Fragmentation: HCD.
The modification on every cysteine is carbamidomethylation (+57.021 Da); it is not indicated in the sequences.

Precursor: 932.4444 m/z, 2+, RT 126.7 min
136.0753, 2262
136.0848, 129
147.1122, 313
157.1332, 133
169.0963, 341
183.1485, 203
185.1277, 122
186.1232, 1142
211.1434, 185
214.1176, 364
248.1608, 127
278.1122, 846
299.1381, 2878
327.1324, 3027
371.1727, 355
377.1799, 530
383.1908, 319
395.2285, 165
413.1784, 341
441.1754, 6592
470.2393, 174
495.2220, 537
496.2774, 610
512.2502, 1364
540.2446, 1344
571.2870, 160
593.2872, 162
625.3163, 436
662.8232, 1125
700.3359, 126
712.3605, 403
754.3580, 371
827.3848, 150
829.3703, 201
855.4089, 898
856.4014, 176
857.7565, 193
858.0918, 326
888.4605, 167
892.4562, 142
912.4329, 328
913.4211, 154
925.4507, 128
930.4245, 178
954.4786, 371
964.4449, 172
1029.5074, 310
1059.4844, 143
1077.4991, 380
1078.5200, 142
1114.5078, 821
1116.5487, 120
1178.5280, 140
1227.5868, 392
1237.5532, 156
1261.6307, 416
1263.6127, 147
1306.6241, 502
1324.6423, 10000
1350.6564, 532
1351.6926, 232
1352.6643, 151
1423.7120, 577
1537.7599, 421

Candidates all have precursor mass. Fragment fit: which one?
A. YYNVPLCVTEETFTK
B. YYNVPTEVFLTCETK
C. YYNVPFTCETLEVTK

Pick A, YYNVPLCVTEETFTK. Matched b and y ions per candidate: 18 for A, 11 for B and 11 for C.

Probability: 99%
Marked peaks: 136.0753 [Imm-Y], 147.1122 [y1], 183.1485 [internal-PL-CO], 186.1232 [internal-NV-CO], 211.1434 [internal-PL], 214.1176 [internal-NV], 248.1608 [y2], 278.1122 [internal-YN], 299.1381 [a2], 327.1324 [b2], 371.1727 [internal-PLC], 377.1799 [internal-YNV], 395.2285 [y3], 413.1784 [a3], 441.1754 [b3], 470.2393 [internal-VPLC], 496.2774 [y4], 512.2502 [a4], 540.2446 [b4], 571.2870 [internal-PLCVT], 625.3163 [y5], 662.8232 [y11++], 700.3359 [internal-PLCVTE], 712.3605 [y12++], 754.3580 [y6], 855.4089 [y7], 954.4786 [y8], 1114.5078 [y9], 1227.5868 [y10], 1306.6241 [y11-H2O], 1324.6423 [y11], 1423.7120 [y12], 1537.7599 [y13]